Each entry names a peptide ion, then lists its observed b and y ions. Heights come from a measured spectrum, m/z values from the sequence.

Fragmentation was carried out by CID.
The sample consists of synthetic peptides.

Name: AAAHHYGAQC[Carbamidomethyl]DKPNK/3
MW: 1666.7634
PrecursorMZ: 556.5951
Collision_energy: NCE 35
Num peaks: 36
214.119 3 b3
243.655 3 y4^2+
244.622 4 b5^2+
261.156 3 y2
301.169 4 y5^2+
351.178 16 b4
354.664 10 b7^2+
358.208 24 y3
381.184 8 y6^2+
390.183 22 b8^2+
445.213 10 y7^2+
454.212 69 b9^2+
480.732 8 y8^2+
486.303 53 y4
488.236 27 b5
509.243 84 y9^2+
534.227 32 b10^2+
590.774 41 y10^2+
591.741 72 b11^2+
601.330 20 y5
651.300 20 b6
655.788 26 b12^2+
659.304 83 y11^2+
708.321 12 b7
727.833 53 y12^2+
761.361 100 y6
763.352 53 y13^2+
779.358 29 b8
798.870 6 y14^2+
889.420 10 y7
907.417 15 b9
960.457 2 y8
1017.478 7 y9
1067.448 3 b10
1180.542 2 y10
1182.474 5 b11

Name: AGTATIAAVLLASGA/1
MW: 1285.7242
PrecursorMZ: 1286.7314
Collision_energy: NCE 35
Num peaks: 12
515.282 1 b6
657.357 3 b8
756.425 9 b9
772.456 3 y9
869.509 27 b10
885.540 1 y10
982.593 46 b11
1053.630 100 b12
1140.662 64 b13
1158.673 1 y13
1197.684 38 b14
1215.694 6 y14

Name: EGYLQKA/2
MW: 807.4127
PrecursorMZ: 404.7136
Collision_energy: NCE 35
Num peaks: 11
187.071 9 b2
218.150 79 y2
311.682 15 y5^2+
346.208 100 y3
350.135 3 b3
360.190 9 b6^2+
459.293 22 y4
463.219 3 b4
591.277 4 b5
622.356 4 y5
679.377 1 y6

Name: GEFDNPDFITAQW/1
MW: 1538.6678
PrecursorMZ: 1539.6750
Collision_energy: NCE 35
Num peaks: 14
449.167 3 b4
505.241 2 y4
563.210 4 b5
765.393 4 y6
775.289 2 b7
922.358 14 b8
977.473 30 y8
1035.442 90 b9
1091.516 11 y9
1136.490 34 b10
1207.527 77 b11
1335.585 100 b12
1353.611 5 y11
1482.654 2 y12

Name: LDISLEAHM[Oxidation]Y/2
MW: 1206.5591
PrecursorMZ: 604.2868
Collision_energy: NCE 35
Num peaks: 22
182.081 16 y1
229.118 16 b2
329.117 9 y2
342.202 15 b3
390.173 2 y6^2+
429.234 21 b4
440.232 2 b8^2+
466.175 33 y3
490.231 49 y8^2+
513.750 12 b9^2+
537.213 53 y4
542.318 23 b5
547.745 2 y9^2+
666.255 90 y5
671.361 15 b6
742.398 10 b7
779.339 54 y6
866.371 100 y7
879.457 9 b8
979.455 39 y8
1026.492 7 b9
1094.482 7 y9

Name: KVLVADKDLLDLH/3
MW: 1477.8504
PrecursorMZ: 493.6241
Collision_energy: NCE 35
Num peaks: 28
156.077 18 y1
228.171 3 b2
249.140 1 y4^2+
269.161 54 y2
313.697 1 b6^2+
341.255 4 b3
363.195 2 y6^2+
384.188 9 y3
427.243 13 y7^2+
435.258 9 b8^2+
440.323 9 b4
484.756 12 y8^2+
497.272 8 y4
511.360 7 b5
520.275 12 y9^2+
548.342 6 b10^2+
569.809 11 y10^2+
605.856 53 b11^2+
610.356 16 y5
626.387 99 b6
662.398 7 b12^2+
675.885 100 y12^2+
725.383 20 y6
754.482 7 b7
853.478 2 y7
869.509 2 b8
968.505 2 y8
1039.542 3 y9

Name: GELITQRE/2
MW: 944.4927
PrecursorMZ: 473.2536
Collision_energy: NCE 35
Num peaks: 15
148.060 3 y1
187.071 12 b2
300.155 40 b3
304.162 9 y2
380.222 30 y6^2+
399.727 10 b7^2+
413.239 41 b4
432.220 19 y3
444.743 1 y7^2+
514.287 10 b5
533.268 100 y4
642.346 4 b6
646.352 42 y5
759.436 18 y6
798.447 9 b7

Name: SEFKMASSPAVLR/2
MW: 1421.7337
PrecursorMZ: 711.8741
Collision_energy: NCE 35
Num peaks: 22
217.082 3 b2
288.203 3 y2
364.150 7 b3
387.271 1 y3
492.245 7 b4
530.303 21 y10^2+
555.361 20 y5
603.837 76 y11^2+
623.286 26 b5
624.818 6 b12^2+
642.393 22 y6
668.358 2 y12^2+
694.323 33 b6
729.425 47 y7
781.355 7 b7
800.462 80 y8
868.387 6 b8
931.503 100 y9
1059.598 8 y10
1135.545 3 b11
1206.666 2 y11
1248.629 3 b12

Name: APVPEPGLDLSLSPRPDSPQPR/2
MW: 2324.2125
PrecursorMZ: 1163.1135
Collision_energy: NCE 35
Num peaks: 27
494.261 4 b5
497.283 4 y4
584.315 100 y5
591.314 2 b6
725.394 18 y13^2+
761.419 1 b8
782.908 1 y14^2+
796.395 7 y7
876.446 17 b9
916.487 88 y17^2+
952.496 1 y8
963.502 2 b19^2+
989.530 2 b10
1029.534 58 y19^2+
1049.549 6 y9
1076.562 4 b11
1079.069 33 y20^2+
1127.595 4 y21^2+
1136.581 5 y10
1249.665 10 y11
1276.678 3 b13
1336.697 2 y12
1449.781 37 y13
1529.832 5 b15
1564.808 1 y14
1741.912 66 b17
1828.944 1 b18

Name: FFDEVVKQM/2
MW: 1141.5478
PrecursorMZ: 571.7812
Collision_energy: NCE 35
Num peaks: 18
278.117 39 y2
295.144 37 b2
406.212 82 y3
410.171 26 b3
424.713 11 y7^2+
433.226 8 b7^2+
497.256 76 b8^2+
498.247 13 y8^2+
505.280 71 y4
539.214 100 b4
604.349 18 y5
638.282 29 b5
733.391 18 y6
737.350 55 b6
848.418 89 y7
865.445 71 b7
993.504 45 b8
995.487 5 y8

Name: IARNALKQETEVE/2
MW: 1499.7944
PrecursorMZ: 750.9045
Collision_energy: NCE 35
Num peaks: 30
247.129 3 y2
341.230 8 b3
376.171 1 y3
384.248 4 b7^2+
431.711 3 y7^2+
448.277 3 b8^2+
455.272 11 b4
477.219 8 y4
488.253 16 y8^2+
512.799 8 b9^2+
523.772 3 y9^2+
526.310 15 b5
563.322 9 b10^2+
580.793 4 y10^2+
606.262 4 y5
627.844 39 b11^2+
639.394 68 b6
658.844 11 y11^2+
677.378 100 b12^2+
694.362 29 y12^2+
734.320 28 y6
767.489 45 b7
862.415 15 y7
895.547 25 b8
975.499 5 y8
1024.590 19 b9
1046.536 3 y9
1125.637 5 b10
1160.579 1 y10
1254.680 5 b11